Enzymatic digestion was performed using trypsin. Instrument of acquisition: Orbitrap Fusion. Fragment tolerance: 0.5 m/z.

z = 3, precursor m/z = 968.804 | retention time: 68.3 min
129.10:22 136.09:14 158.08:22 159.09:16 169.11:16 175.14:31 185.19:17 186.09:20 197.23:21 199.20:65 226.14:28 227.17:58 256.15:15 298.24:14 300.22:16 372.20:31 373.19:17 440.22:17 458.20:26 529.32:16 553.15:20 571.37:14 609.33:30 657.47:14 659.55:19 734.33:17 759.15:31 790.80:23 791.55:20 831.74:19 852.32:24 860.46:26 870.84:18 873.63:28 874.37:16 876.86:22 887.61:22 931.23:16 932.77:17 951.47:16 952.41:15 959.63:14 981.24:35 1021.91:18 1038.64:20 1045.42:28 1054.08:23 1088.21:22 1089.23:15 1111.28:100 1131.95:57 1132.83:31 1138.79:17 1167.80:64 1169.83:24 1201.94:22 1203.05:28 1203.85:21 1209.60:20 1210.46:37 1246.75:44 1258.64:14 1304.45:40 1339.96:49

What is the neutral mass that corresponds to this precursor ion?
Take the m/z, subtract 1.00728, multiply what remains by 3, and you get 2903.390 Da.

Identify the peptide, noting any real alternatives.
{"LLADSAIMESHRGPDC[Carbamidomethyl]TVVQDAYSLR": "almost certain"}

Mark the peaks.
- Imm-Y, 136.09
- y1-NH3, 158.08
- y1, 175.14
- a2, 199.20
- b2, 227.17
- b3, 298.24
- b6, 571.37
- y5, 609.33
- y14^2+, 790.80
- y22^3+, 831.74
- y7, 852.32
- y25^3+, 931.23
- y8, 951.47
- y17^2+, 981.24
- y18^2+, 1045.42
- y19^2+, 1111.28
- y20^2+, 1167.80
- y21^2+, 1203.05
- y22^2+, 1246.75
- y23^2+, 1304.45
- y24^2+, 1339.96

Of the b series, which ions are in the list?
b2, b3 and b6.

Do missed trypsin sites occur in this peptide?
missed=1; after R12.